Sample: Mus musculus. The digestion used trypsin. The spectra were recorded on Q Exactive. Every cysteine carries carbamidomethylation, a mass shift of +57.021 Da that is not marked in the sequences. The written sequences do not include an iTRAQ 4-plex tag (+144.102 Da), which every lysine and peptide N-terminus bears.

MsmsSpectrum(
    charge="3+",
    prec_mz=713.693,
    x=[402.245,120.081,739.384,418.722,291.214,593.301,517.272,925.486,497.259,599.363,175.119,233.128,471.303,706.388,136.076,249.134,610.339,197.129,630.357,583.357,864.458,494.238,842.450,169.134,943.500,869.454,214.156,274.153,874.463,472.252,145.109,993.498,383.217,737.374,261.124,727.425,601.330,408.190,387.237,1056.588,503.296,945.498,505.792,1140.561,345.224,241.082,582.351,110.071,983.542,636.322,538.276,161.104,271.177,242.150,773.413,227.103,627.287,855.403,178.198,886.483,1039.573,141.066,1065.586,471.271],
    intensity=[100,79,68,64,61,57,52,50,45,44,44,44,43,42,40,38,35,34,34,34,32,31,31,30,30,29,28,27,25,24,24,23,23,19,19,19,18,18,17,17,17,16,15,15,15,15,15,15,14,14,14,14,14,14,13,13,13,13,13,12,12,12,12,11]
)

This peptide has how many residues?
Residues: 16.

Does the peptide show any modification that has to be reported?
Yes, the peptide has deamidation on N13.

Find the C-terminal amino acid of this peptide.
Arginine [R].

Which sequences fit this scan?
THNLEPYFESFIN[+0.9840]NLR
Probability: 0.98

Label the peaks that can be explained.
  175.119 y1
  402.245 y3
  517.272 y4
  630.357 y5
  864.458 y7
  993.498 y8
  1140.561 y9
  383.217 b2
  497.259 b3
  249.134 b3^2+
  610.339 b4
  739.384 b5
  418.722 b6^2+
  271.177 y2-17
  582.351 a4
  408.190 int. PYF
  494.238 int. HNLE
  110.071 imm H
  120.081 imm F
  136.076 imm Y
  145.109 whole tag

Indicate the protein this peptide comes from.
Keratin, type II cytoskeletal 1 (KRT1, P04264, Homo sapiens), residues 224 to 239.

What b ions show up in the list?
b2, b3, b4, b5 and b6.